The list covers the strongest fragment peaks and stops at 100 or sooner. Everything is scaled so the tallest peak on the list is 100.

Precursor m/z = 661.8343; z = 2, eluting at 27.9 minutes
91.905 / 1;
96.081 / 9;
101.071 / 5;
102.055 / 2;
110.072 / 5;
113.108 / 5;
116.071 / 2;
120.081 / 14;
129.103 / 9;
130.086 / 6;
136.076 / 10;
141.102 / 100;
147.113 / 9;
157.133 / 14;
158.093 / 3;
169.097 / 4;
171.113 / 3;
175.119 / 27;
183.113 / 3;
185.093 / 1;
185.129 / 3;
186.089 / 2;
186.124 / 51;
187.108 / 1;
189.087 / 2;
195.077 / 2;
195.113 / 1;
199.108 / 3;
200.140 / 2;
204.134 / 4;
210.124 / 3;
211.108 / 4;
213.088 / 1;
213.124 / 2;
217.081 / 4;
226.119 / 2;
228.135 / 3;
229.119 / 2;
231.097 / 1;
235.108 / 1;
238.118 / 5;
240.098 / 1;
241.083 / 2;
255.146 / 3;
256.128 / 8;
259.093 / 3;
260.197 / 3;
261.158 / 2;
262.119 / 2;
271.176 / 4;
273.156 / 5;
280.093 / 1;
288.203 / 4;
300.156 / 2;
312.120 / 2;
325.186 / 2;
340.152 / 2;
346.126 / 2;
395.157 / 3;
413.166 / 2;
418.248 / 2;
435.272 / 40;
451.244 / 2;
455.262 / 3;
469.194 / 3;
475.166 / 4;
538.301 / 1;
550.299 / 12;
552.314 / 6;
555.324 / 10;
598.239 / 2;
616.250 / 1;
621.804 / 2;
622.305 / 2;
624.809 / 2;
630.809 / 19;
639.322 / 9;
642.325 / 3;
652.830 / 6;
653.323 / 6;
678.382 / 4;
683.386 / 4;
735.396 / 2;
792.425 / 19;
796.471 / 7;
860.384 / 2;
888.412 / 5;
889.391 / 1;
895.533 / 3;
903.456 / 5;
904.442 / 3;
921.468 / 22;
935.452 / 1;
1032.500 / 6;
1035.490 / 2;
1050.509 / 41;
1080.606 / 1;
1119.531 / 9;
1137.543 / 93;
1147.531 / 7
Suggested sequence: (cam)-KSEEEIDFLR
Assignment confidence: uncertain
Not ruled out: K(cam)SEEEIDFLR (outside chance)
Positional isomers that this scan does not fully resolve.
From protein: Eukaryotic translation initiation factor 3 subunit L (EIF3L, Q9Y262)
What each peak is under the best match:
imm(E): 102.055
imm(F): 120.081
y1-NH3: 158.093
y1: 175.119
b1: 186.124
int SE-CO: 189.087
int SE: 217.081
int ID: 229.119
int EE-CO: 231.097
int EE-H2O: 241.083
b2-H2O: 255.146
b2-NH3: 256.128
int EE: 259.093
int FL: 261.158
y2-NH3: 271.176
b2: 273.156
y2: 288.203
int SEE: 346.126
y3-NH3: 418.248
y3: 435.272
int SEEE: 475.166
y4: 550.299
parent-H2O^2+: 652.830
parent-NH3^2+: 653.323
y6: 792.425
y7-H2O: 903.456
y7-NH3: 904.442
y7: 921.468
y8-H2O: 1032.500
y8: 1050.509
y9-H2O: 1119.531
y9: 1137.543

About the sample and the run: The sample was prepared from Homo sapiens. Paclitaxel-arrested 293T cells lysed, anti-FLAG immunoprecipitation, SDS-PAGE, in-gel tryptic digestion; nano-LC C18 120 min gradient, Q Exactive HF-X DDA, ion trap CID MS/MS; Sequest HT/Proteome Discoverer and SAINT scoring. Conditions of this sample: strain: HEK293T; material: cells; treatment: paclitaxel (mitotic arrest); time: mitosis; medium: DMEM with 10% fetal bovine serum; extract: anti-FLAG immunoprecipitation, in-gel digest. Peptides were generated by digestion with trypsin. Fragmentation method: HCD.